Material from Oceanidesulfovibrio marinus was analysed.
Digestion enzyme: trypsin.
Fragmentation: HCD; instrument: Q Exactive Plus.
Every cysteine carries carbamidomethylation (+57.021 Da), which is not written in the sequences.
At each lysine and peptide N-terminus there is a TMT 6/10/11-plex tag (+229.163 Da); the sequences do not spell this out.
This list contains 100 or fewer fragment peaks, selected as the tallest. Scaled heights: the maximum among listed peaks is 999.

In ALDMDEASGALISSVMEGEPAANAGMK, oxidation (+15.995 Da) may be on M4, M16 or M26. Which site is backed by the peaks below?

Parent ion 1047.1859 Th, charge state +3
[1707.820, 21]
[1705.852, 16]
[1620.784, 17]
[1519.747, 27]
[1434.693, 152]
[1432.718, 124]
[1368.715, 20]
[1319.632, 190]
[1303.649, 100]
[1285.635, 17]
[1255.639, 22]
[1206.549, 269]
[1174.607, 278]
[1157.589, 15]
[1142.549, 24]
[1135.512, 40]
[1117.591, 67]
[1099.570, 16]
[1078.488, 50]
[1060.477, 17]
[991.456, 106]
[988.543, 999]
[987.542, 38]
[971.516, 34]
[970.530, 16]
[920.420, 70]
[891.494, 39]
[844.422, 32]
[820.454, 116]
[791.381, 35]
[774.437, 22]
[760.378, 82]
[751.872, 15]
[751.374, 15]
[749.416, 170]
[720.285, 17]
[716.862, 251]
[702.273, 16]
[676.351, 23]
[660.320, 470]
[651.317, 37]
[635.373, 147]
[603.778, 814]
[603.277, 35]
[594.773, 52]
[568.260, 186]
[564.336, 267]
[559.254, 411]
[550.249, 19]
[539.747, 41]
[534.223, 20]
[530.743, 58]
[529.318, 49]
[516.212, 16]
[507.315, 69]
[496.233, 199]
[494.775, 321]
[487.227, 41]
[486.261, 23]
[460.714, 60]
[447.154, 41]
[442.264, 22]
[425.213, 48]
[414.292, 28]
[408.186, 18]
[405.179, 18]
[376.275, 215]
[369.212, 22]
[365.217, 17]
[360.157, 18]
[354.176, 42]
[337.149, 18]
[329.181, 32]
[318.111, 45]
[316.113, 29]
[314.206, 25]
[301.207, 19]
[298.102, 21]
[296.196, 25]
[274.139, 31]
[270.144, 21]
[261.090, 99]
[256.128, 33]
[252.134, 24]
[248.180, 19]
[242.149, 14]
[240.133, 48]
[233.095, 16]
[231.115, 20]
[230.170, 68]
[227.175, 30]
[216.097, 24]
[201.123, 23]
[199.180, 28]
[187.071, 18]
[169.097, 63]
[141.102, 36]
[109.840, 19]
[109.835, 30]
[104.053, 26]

When tested against b10+ at 1206.549, b11+ at 1319.632 and y12+ at 1434.693, the placement at M4 holds and the placement at M16 does not. y8++ at 494.775, y8+ at 988.543 and y10+ at 1174.607 can be matched with the modification on M4, but not with it on M26. The site is M4, that is, ALDM(ox)DEASGALISSVMEGEPAANAGMK.

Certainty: near certain, 99%
Peak labels: y8+ (988.543) | y8++ (494.775) | y10+ (1174.607) | b10+ (1206.549) | y3+ (564.336) | y1+ (376.275) | b11+ (1319.632) | y5+ (749.416) | y12+ (1434.693) | y4+ (635.373) | b12+ (1432.718) | y6+ (820.454) | b7+ (991.456) | y11+ (1303.649) | ME internal (261.090) | b6+ (920.420) | y2+ (507.315) | tag ion (230.170) | y9+ (1117.591) | PA internal (169.097) | b8+ (1078.488) | b3+ (529.318) | PAANA internal (425.213) | PAA internal (240.133) | MEG internal (318.111) | PAAN internal (354.176) | MEGE internal (447.154) | b9+ (1135.512) | y7+ (891.494) | PA-CO internal (141.102) | b5+ (791.381) | y8-NH3+ (971.516) | SSV-H2O internal (256.128) | SGAL internal (329.181) | SSV internal (274.139) | LI internal (227.175) | DEA internal (316.113) | b2+ (414.292) | LI-CO internal (199.180) | b13+ (1519.747) | imm(M) (104.053) | LIS internal (314.206) | LIS-H2O internal (296.196) | ASG internal (216.097) | b10-CH4SO+ (1142.549) | IS internal (201.123) | y8-NH3++ (486.261) | b4+ (676.351) | b11-CH4SO+ (1255.639) | y15+ (1707.820) | DEA-H2O internal (298.102) | b12-CH4SO+ (1368.715) | VM internal (231.115) | b1+ (301.207) | VME internal (360.157) | SSVM internal (405.179) | EG internal (187.071) | y11-H2O+ (1285.635) | y14+ (1620.784) | b8-H2O+ (1060.477) | y9-H2O+ (1099.570) | ME-CO internal (233.095) | b15+ (1705.852) | y10-NH3+ (1157.589) | GAL internal (242.149)